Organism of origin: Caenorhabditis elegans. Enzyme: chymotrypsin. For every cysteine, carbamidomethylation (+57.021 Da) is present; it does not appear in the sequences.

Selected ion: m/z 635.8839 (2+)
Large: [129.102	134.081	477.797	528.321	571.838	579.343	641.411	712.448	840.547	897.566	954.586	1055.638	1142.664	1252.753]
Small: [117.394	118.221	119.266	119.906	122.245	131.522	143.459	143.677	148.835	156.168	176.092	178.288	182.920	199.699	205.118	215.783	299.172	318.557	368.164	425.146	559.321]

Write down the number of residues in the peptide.
12 residues in total.

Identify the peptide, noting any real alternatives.
1) KSTGGKAPRKQL	firm

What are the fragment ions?
mz,ion
641.41,y5
712.45,y6
840.55,y7
897.57,y8
954.59,y9
477.80,y9 2+
1055.64,y10
528.32,y10 2+
1142.66,y11
571.84,y11 2+
559.32,b6
299.17,b3-H2O